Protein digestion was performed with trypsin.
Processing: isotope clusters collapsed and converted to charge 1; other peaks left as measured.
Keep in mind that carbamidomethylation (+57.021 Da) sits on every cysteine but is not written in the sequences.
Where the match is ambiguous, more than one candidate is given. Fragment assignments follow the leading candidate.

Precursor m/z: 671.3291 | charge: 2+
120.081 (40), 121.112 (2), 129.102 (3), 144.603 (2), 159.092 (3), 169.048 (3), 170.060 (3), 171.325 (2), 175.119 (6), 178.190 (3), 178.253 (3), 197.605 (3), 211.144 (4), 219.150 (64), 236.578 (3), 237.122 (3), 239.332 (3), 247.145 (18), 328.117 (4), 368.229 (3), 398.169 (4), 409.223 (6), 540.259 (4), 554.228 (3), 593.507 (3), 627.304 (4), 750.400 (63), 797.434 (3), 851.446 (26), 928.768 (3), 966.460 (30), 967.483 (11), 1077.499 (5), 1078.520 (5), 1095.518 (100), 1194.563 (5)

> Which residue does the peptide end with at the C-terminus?
R, that is, arginine.

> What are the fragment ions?
120.081: imm F; 175.119: y1; 211.144: int. PL; 219.150: a2; 247.145: b2; 409.223: y3; 540.259: y4; 750.400: y6; 851.446: y7; 966.460: y8; 1077.499: y9-H2O; 1095.518: y9

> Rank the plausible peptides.
FVEDTPLMFSR
Match probability: 99%

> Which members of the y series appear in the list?
y1, y3, y4, y6, y7, y8 and y9.

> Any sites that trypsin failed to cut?
None.

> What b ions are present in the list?
b2.

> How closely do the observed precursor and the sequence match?
The theoretical m/z is 671.3290, which gives an error of +0.1 ppm.